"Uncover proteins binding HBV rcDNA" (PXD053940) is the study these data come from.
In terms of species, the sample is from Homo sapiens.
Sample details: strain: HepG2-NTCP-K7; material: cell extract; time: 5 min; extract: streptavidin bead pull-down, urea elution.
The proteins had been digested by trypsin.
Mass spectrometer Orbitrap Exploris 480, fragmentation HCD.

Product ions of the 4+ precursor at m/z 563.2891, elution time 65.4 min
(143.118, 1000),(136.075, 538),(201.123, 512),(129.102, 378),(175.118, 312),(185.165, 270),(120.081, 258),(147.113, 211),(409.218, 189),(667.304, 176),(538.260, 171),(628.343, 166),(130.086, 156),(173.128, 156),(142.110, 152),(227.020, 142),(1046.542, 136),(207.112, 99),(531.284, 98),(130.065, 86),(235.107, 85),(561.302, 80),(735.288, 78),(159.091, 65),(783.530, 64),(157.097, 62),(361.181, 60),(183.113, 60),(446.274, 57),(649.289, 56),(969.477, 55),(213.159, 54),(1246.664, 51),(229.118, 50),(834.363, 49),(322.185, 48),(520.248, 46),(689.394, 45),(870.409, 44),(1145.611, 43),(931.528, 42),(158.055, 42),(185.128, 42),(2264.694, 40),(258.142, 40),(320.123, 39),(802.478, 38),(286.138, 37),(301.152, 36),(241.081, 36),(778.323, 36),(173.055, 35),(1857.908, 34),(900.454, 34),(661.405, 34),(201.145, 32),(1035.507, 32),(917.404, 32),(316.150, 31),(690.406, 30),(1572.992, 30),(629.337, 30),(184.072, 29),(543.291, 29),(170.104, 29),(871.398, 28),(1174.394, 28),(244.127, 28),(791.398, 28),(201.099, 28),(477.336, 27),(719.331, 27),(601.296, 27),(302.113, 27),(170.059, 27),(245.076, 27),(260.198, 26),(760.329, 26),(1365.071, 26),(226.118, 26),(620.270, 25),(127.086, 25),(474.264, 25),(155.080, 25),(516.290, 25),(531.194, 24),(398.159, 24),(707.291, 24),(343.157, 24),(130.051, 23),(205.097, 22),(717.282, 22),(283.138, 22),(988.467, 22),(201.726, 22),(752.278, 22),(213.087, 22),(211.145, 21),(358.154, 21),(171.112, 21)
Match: [Carbamidomethyl]-IDGDKDGFVTVDELKDWIK
How sure: 80%
Close rivals: another sequence or form [20%]
Observed mass: 2249.127 Da
Ion assignments: 120.081 imm(F), 129.102 y1-H2O, 130.086 y1-NH3, 143.118 a1, 147.113 y1, 159.091 imm(W), 171.112 b1, 258.142 a2, 260.198 y2, 286.138 b2, 316.150 internal-TVD, 320.123 internal-DGF, 343.157 b3, 446.274 y3, 543.291 y4-H2O, 561.302 y4, 689.394 y5, 802.478 y6, 931.528 y7, 1046.542 y8, 1145.611 y9, 1246.664 y10